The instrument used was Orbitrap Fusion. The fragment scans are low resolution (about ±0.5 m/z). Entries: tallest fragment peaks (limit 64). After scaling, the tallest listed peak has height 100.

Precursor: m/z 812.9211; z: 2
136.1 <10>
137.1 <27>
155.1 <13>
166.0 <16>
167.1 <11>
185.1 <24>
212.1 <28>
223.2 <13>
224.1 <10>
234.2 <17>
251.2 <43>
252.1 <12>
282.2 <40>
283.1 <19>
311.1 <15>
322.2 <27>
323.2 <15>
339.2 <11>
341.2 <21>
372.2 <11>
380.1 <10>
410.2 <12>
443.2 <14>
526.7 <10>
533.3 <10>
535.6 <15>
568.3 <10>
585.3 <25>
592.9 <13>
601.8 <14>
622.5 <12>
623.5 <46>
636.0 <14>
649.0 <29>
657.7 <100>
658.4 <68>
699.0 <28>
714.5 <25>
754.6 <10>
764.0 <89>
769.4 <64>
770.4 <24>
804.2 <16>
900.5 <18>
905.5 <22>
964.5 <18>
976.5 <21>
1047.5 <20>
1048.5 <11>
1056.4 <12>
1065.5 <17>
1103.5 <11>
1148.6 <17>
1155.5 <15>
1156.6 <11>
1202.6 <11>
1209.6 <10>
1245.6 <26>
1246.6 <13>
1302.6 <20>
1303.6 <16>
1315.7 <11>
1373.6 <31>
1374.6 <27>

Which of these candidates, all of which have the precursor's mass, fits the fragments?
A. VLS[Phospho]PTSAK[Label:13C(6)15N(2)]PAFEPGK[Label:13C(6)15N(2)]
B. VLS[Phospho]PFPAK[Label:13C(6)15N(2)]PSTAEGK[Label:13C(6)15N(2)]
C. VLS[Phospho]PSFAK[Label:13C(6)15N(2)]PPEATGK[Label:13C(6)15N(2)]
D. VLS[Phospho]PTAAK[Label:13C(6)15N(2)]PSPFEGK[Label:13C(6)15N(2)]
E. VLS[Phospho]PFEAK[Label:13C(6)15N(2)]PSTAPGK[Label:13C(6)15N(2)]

VLS[Phospho]PTAAK[Label:13C(6)15N(2)]PSPFEGK[Label:13C(6)15N(2)], candidate D. A count of matched b and y ions gives 9 for A, 7 for B, 6 for C, 13 for D and 8 for E.

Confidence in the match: 99%
Assignments:
137.1: y1-H2O
155.1: y1
185.1: a2
212.1: y2
282.2: b3-H3PO4
341.2: y3
380.1: b3
585.3: y5
623.5: y12++
657.7: y13-H3PO4++
658.4: b13-H3PO4++
714.5: y14-H3PO4++
764.0: prec-H3PO4++
769.4: y7
770.4: y7 isotope
905.5: y8
976.5: y9
1047.5: y10
1048.5: y10 isotope
1148.6: y11
1245.6: y12
1246.6: y12 isotope
1315.7: b13-H3PO4